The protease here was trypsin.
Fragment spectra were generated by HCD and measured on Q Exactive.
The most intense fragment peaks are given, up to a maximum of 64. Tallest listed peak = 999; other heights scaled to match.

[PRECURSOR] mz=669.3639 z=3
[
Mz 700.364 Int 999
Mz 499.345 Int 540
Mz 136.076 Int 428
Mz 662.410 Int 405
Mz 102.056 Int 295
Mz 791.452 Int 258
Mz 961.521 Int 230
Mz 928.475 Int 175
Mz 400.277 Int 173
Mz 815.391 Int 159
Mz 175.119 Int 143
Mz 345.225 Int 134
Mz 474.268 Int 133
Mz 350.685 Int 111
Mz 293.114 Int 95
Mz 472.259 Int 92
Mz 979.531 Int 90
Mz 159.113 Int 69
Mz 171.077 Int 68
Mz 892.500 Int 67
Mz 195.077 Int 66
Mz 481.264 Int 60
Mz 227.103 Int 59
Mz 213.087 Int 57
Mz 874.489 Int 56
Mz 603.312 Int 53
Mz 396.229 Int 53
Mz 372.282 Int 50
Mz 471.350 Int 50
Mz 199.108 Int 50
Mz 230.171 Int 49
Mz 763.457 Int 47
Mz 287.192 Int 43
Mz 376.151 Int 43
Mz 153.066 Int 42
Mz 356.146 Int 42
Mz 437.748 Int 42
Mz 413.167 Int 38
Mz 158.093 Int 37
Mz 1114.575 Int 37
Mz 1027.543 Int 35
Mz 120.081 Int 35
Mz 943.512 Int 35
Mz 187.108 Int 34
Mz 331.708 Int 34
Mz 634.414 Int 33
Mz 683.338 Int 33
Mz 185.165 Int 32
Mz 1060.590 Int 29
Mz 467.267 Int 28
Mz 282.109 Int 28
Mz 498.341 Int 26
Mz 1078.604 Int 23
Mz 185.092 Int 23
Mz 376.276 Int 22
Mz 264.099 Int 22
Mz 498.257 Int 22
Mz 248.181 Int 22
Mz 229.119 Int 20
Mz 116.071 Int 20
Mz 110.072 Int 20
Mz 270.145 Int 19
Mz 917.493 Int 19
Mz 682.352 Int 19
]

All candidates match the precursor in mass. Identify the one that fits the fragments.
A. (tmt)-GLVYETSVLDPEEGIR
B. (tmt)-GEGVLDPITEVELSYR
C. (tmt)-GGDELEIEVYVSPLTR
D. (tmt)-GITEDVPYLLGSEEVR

(A)

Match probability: 99%
Assignments:
m/z 102.06: imm. E
m/z 136.08: imm. Y
m/z 158.09: y(1)-17
m/z 159.11: internal SV-28
m/z 175.12: y(1)
m/z 185.09: internal DP-28
m/z 187.11: internal SV
m/z 199.11: internal PE-28
m/z 213.09: internal DP
m/z 227.10: internal PE
m/z 229.12: internal LD
m/z 230.17: cleaved tag
m/z 287.19: b(1)
m/z 293.11: internal YE
m/z 345.23: y(3)
m/z 350.69: y(6)(2+)
m/z 356.15: internal PEE
m/z 372.28: a(2)
m/z 400.28: b(2)
m/z 413.17: internal PEEG
m/z 471.35: a(3)
m/z 474.27: y(4)
m/z 499.35: b(3)
m/z 603.31: y(5)
m/z 634.41: a(4)
m/z 662.41: b(4)
m/z 682.35: y(6)-18
m/z 683.34: y(6)-17
m/z 700.36: y(6)
m/z 763.46: a(5)
m/z 791.45: b(5)
m/z 815.39: y(7)
m/z 874.49: b(6)-18
m/z 892.50: b(6)
m/z 928.48: y(8)
m/z 961.52: b(7)-18
m/z 979.53: b(7)
m/z 1027.54: y(9)
m/z 1060.59: b(8)-18
m/z 1078.60: b(8)
m/z 1114.58: y(10)